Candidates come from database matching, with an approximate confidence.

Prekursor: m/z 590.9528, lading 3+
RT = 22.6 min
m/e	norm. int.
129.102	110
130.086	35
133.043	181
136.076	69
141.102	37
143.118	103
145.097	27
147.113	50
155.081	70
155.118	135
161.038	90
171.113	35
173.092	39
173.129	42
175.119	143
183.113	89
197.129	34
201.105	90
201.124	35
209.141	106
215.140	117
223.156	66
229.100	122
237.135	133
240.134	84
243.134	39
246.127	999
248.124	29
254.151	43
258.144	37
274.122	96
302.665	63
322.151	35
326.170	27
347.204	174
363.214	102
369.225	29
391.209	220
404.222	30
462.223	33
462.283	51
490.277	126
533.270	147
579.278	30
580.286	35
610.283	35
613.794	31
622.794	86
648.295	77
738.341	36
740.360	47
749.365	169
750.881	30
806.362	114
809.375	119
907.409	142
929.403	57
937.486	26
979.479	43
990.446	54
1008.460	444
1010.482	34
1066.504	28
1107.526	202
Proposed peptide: C[Carbamidomethyl]LPGVHVTTGTDADTAR
Probability correct: 99%
Not ruled out: none
Formula: C72H119N23O27S
Theoretical neutral mass: 1769.8366 Da
Mass error: -0.0 ppm
Matched intensity: 65%
Species: Echinococcus multilocularis
Peak annotations:
133.04,a1
145.10,internal-TA-CO
155.08,internal-PG
173.09,internal-TA
173.13,internal-VT-CO
175.12,y1
183.11,internal-VT-H2O
201.12,internal-VT
209.14,internal-VH-CO
237.14,internal-VH
246.13,a2
254.15,internal-PGV
274.12,b2
347.20,y3
391.21,internal-PGVH
490.28,internal-PGVHV
533.27,y5
613.79,y12-H2O 2+
622.79,y12 2+
648.30,y6
740.36,y15-H2O 2+
749.37,y15 2+
806.36,y8
907.41,y9
990.45,y10-H2O
1008.46,y10
1107.53,y11

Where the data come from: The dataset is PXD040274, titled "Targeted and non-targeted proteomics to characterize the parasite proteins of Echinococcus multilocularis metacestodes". The material is from Echinococcus multilocularis. Recorded for this sample: material: metacestode vesicle tissue; method: nanoLC C18, Q Exactive, data-dependent label-free. The digesting enzyme was trypsin. The method of fragmentation was HCD.